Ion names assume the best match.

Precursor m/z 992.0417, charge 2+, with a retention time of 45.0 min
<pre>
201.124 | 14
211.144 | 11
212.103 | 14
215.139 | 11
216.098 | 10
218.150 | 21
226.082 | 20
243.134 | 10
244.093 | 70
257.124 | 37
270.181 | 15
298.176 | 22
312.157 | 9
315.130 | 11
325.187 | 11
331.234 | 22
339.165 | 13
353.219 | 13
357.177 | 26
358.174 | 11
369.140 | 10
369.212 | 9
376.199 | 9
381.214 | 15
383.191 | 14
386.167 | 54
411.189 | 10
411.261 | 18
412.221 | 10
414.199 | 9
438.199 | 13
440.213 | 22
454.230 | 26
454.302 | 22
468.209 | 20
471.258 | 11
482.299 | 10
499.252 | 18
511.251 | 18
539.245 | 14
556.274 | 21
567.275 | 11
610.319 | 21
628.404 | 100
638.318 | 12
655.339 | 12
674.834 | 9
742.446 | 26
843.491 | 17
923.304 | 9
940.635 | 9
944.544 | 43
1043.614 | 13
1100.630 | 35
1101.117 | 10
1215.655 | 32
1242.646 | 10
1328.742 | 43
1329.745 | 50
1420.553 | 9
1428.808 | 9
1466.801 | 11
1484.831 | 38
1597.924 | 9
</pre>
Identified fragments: 218.150 (y2) | 331.234 (y3) | 628.404 (y6) | 742.446 (y7) | 843.491 (y8) | 944.544 (y9) | 1043.614 (y10) | 1100.630 (y11) | 1215.655 (y12) | 1328.742 (y13) | 1484.831 (y15) | 1597.924 (y16) | 257.124 (b3) | 386.167 (b4) | 499.252 (b5) | 556.274 (b6) | 655.339 (b7) | 201.124 (y2-NH3) | 369.140 (b4-NH3) | 539.245 (b6-NH3) | 638.318 (b7-NH3) | 358.174 (a4) | 471.258 (a5) | 212.103 (internal NP) | 215.139 (internal EL-CO) | 216.098 (internal TN) | 226.082 (internal NE-H2O) | 243.134 (internal EL) | 244.093 (internal NE) | 270.181 (internal LGV) | 298.176 (internal PSL) | 315.130 (internal ANE) | 339.165 (internal NEL-H2O) | 357.177 (internal NEL) | 411.261 (internal PSLI) | 412.221 (internal NPSL) | 414.199 (internal NELG) | 482.299 (internal PSLIA) | 1329.745 (y13 isotope)
Peptide call: AANELGVLDGVTTNPSLIAK
Probability: 0.99
Mass error: +0.2 ppm
Matched intensity: 74%
Cleavages seen: 14 of 19
Protein: Probable transaldolase (tal, Q8KGF8)
Protein positions: 15-34
Stretches of unproven order: A1-N3, P15-L17, A19-K20

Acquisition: Source species: Chlorobaculum tepidum TLS. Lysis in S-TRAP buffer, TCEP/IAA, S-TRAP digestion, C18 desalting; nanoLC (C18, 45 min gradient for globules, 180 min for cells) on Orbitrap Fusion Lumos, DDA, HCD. Conditions of this sample: material: extracellular sulfur globules; time: 40 hours post incubation. enzyme=trypsin. The method of fragmentation was HCD.